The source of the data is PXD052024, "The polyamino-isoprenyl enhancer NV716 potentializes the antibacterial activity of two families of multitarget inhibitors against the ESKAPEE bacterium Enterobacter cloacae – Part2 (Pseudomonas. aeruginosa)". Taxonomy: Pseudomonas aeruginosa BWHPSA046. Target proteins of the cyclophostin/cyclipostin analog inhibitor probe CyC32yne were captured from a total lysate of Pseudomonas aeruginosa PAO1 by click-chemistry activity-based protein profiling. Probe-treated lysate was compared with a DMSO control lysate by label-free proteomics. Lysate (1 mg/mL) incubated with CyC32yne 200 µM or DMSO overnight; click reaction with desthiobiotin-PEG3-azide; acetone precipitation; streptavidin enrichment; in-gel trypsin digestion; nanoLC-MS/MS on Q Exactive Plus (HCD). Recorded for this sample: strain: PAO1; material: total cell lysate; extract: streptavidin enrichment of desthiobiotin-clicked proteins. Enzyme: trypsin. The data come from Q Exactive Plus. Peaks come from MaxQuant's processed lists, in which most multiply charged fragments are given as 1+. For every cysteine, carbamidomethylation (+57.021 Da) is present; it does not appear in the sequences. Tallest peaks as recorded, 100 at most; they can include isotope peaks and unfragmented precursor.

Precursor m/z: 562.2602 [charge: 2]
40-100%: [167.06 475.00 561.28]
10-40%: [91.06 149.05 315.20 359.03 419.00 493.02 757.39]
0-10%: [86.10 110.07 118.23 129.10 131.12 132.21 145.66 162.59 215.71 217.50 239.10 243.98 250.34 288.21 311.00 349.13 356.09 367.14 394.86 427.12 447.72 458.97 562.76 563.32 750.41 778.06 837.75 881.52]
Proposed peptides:
1. NDHPGGEEIR (prob. 90%)
Formula: C45H70N16O18 | Mass error: +0.4 ppm | Matched intensity: 12% | Bond coverage: 3 of 9 | Measured neutral mass: 1122.506 Da | Residues whose order the peaks leave open: N1-D2, P4-E8, I9-R10
Peak identities: [(288.21, "y2+ +IR"), (757.39, "y7+"), (447.72, "y8++ +H"), (367.14, "b3+ +NDH"), (349.13, "b3-H2O+"), (86.10, "Imm-L/I"), (110.07, "Imm-H")]